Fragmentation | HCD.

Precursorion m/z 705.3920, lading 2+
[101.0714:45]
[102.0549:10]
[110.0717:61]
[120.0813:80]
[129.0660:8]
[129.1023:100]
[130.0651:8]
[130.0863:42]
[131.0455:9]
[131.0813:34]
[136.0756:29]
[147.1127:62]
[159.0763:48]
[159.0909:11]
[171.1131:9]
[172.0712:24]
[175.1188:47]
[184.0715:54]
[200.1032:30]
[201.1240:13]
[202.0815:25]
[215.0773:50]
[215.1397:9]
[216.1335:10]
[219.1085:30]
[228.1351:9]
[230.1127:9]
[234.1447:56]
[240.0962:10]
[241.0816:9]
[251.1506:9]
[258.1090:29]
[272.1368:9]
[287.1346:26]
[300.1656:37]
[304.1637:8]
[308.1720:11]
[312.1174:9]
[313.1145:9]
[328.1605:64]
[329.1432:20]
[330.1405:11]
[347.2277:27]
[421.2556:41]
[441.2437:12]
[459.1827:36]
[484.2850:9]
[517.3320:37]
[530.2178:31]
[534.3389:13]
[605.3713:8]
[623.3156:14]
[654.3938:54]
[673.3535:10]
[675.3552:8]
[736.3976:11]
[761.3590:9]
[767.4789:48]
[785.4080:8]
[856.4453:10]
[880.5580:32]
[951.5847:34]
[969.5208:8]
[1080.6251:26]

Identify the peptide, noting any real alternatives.
[Carbamyl]-SAQEALLHGLLSK (prob. 99%)

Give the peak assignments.
y1-H2O	129.1023
y1	147.1127
immonium H	110.0717
y2	234.1447
y6	654.3938
b2-H2O	184.0715
y7	767.4789
immonium Q	101.0714
y1-NH3	130.0863
int. LLHG	421.2556
y5	517.3320
b4	459.1827
y9	951.5847
y8	880.5580
b5	530.2178
y3	347.2277
y10	1080.6251
b2	202.0815
int. AQE	329.1432
int. LHG	308.1720
b3	330.1405
immonium E	102.0549
y2-H2O	216.1335
b3-NH3	313.1145
b1	131.0455

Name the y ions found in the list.
y1, y2, y3, y5, y6, y7, y8, y9 and y10.

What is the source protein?
Enoyl-CoA hydratase domain-containing protein 3, mitochondrial (ECHDC3, Q96DC8), residues 210 to 222.

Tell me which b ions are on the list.
b1, b2, b3, b4 and b5.

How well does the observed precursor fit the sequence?
The theoretical m/z is 705.3910, which gives an error of +1.4 ppm.